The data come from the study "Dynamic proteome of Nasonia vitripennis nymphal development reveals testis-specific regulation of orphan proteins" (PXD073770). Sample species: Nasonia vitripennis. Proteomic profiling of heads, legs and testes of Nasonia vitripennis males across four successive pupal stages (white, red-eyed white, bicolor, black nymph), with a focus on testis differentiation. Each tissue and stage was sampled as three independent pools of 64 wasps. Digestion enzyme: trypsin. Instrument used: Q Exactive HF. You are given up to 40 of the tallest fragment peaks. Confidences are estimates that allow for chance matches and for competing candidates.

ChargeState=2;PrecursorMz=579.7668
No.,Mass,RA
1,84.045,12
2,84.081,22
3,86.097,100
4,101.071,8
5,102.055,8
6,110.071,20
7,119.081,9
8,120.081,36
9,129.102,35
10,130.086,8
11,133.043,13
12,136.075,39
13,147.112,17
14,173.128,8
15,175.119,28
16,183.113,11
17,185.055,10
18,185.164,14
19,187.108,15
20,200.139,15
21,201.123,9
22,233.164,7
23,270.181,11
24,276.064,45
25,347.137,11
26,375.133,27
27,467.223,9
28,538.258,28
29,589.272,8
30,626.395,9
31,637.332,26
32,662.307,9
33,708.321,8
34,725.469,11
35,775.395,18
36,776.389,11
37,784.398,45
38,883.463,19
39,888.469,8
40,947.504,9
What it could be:
1. C[Carbamidomethyl]DVFVAYER - 99%
Molecular formula: C51H75N13O16S | Calculated mass: 1157.5175 Da | Precursor error: +1.3 ppm | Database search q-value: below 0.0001 | Measured neutral mass: 1157.519 Da | Order taken from the database: C1-D2, Y7-E8
Annotated peaks: 84.045 immonium E-H2O; 102.055 immonium E; 120.081 immonium F; 133.043 a1; 136.075 immonium Y; 175.119 y1; 276.064 b2; 347.137 a3; 375.133 b3; 467.223 y3; 538.258 y4; 637.332 y5; 784.398 y6; 883.463 y7